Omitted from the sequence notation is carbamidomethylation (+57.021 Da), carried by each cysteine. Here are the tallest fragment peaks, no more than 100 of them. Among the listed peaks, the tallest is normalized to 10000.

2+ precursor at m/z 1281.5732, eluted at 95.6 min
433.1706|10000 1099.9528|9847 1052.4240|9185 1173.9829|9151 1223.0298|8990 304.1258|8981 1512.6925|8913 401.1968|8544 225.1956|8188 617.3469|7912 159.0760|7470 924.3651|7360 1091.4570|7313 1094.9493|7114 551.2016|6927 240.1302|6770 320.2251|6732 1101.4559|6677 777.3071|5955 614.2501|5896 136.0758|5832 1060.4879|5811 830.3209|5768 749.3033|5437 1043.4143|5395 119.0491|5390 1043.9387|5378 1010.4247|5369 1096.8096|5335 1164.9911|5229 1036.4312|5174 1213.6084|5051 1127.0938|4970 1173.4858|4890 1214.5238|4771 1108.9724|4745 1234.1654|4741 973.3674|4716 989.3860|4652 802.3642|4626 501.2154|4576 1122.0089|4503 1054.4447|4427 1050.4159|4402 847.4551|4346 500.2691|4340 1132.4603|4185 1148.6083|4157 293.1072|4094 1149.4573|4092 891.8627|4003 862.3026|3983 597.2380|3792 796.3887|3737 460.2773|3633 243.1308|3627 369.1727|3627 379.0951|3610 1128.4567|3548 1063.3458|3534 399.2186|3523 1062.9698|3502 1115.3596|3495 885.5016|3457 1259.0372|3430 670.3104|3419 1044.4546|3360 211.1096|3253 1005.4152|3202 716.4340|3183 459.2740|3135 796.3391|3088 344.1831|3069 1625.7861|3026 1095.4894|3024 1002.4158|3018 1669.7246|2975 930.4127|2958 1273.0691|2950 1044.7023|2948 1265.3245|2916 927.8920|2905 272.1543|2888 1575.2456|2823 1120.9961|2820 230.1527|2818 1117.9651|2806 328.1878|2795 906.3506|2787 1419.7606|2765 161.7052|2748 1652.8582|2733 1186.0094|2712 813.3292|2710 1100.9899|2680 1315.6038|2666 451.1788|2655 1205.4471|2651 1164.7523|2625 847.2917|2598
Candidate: GTYEYYCIPHEMNGMVGTIEVV
Confidence: confident
Mods: only the fixed ones; Calculated monoisotopic mass: 2561.1277 Da; Explained intensity: 35%; Residues the ladder does not order: G1-T2, P9-G14, M15-V16, G17-T18
Peaks accounted for:
136.08 → imm. Y
159.08 → b(2)
304.13 → b(3)-H2O
328.19 → y(3)-H2O
401.20 → int GTIE
433.17 → b(4)-H2O
451.18 → b(4)
459.27 → y(4)
614.25 → b(5)
617.35 → y(6)
749.30 → a(6)
777.31 → b(6)
847.46 → y(8)
1043.41 → b(18)-H2O^2
1050.42 → b(8)
1052.42 → b(18)^2
1099.95 → b(19)-H2O^2
1108.97 → b(19)^2
1121.00 → y(19)^2
1164.99 → b(20)-NH3^2
1173.49 → b(20)^2
1173.98 → b(20)^2 isotope
1214.52 → b(21)-NH3^2
1223.03 → b(21)^2
1273.07 → precursor-NH3^2
1512.69 → y(14)
1625.79 → y(15)

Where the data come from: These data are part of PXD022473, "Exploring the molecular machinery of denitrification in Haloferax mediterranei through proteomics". The specimen is from Haloferax mediterranei ATCC 33500. Sample conditions: strain: R-4 (ATCC 33500); material: membrane fraction (detergent micelles); genotype: wild type; treatment: anaerobic with 50 mM nitrate (denitrifying); time: 6 days anaerobic incubation; medium: 20% salt water with 0.5% yeast extract; extract: Triton X-100 solubilised membrane proteins; method: reversed-phase peptide LC, positive ESI QTOF, Auto MS/MS. Enzyme: trypsin. MS/MS fragmentation: CID.